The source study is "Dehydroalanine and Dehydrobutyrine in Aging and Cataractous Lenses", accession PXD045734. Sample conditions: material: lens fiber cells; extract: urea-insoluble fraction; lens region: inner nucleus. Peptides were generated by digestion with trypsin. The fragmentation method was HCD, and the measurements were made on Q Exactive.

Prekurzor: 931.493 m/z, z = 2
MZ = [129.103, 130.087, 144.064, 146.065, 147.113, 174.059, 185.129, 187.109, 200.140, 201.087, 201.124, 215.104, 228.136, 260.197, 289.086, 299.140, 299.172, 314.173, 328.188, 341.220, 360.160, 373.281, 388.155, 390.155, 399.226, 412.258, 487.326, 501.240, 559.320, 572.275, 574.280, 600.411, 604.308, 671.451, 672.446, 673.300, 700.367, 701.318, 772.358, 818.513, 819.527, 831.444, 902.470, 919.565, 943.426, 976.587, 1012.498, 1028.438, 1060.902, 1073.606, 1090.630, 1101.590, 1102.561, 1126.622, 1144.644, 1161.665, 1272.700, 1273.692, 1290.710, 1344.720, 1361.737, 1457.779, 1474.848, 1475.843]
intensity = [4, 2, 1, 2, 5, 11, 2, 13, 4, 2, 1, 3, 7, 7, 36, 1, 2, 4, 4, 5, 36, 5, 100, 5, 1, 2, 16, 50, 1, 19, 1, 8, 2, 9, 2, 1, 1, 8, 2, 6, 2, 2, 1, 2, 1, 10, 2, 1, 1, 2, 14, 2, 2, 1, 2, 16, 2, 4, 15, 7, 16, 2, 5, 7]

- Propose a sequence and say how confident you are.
  [+42.0106]-MDVLAEANGTFALNLLK
Estimated probability: 99%

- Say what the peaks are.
  388.155 = b3, 501.240 = b4, 289.086 = b2, 360.160 = a3, 572.275 = b5, 1161.665 = y11, 1361.737 = y13, 487.326 = y4, 1290.710 = y12, 1090.630 = y10, 187.109 = int DV-CO, 174.059 = b1, 976.587 = y9, 671.451 = y6, 701.318 = b6, 600.411 = y5, 1344.720 = y13-NH3, 260.197 = y2, 228.136 = int LN, 818.513 = y7, 341.220 = int LNL, 373.281 = y3, 147.113 = y1, 314.173 = int LAE, 1273.692 = y12-NH3, 328.188 = int DVL, 129.103 = y1-H2O, 200.140 = int LN-CO, 215.104 = int DV, 201.087 = int AE, 130.087 = y1-NH3, 919.565 = y8, 299.172 = int ALN, 185.129 = int LA, 146.065 = a1, 1272.700 = y12-H2O, 1073.606 = y10-NH3, 772.358 = b7, 1144.644 = y11-NH3, 412.258 = int ALNL, 943.426 = b9, 399.226 = int DVLA